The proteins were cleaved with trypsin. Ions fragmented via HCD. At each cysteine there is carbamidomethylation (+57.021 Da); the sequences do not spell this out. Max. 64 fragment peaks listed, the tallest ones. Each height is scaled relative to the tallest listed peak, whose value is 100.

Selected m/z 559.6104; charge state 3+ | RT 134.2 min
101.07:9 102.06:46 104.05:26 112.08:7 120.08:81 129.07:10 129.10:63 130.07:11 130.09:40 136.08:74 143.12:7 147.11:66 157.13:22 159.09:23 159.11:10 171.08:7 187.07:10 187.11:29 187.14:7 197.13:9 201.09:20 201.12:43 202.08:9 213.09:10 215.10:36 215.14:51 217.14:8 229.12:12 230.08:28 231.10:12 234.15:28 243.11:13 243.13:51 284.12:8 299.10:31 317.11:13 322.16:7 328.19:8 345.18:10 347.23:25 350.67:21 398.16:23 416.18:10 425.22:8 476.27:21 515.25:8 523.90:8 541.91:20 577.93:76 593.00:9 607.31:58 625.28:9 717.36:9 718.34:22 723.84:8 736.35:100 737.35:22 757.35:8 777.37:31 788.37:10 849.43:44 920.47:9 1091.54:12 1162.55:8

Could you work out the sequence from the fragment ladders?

The 3+ precursor at m/z 559.6104 corresponds to a neutral mass of 1675.809 Da.

Series: y; read from: C-terminus; start: water plus a proton (19.018):
y1 147.11: +128.09 = K
y2 234.15: +87.04 = S
y3 347.23: +113.08 = L/I
y4 476.27: +129.04 = E
y5 607.31: +131.04 = M
y6 736.35: +129.04 = E
y7 849.43: +113.08 = L/I
y8 920.47: +71.04 = A
y? 1091.54: +171.07 = a gap, perhaps G + N
Intact peptide (MH+) less the final y ion: 585.28 = an open gap

b series | from N-terminus | start H+ (1.007):
b2 230.08: +229.07 = a gap, perhaps D + N
b3 317.11: +87.03 = S
b4 416.18: +99.07 = V
b5 515.25: +99.07 = V
b? 757.35: +242.10 = a gap, perhaps N + Q

Given the precursor mass, the b ion at 515.25 and the y ion at 1091.54 break bonds that are 71.03 apart: A

Sequence with mass gaps: {229.07}SVVA{171.07}ALEMELSK. L = Leu or Ile.

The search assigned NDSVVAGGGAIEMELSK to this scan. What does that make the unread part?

229.07 = ND (calculated 229.070)
171.07 = GGG (calculated 171.064)
Whole peptide: calculated 1675.809 Da, measured 1675.809.

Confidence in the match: very strong
Ions assigned: imm(E) at 102.06 | imm(M) at 104.05 | y1-H2O+ at 129.10 | y1-NH3+ at 130.09 | y1+ at 147.11 | a2+ at 202.08 | b2+ at 230.08 | y2+ at 234.15 | internal AGGG at 243.11 | b3-H2O+ at 299.10 | b3+ at 317.11 | y3+ at 347.23 | b4-H2O+ at 398.16 | b4+ at 416.18 | y7++ at 425.22 | y4+ at 476.27 | b5+ at 515.25 | y5+ at 607.31 | b7-H2O+ at 625.28 | y6-H2O+ at 718.34 | y6+ at 736.35 | b9+ at 757.35 | y7+ at 849.43 | y8+ at 920.47 | y11+ at 1091.54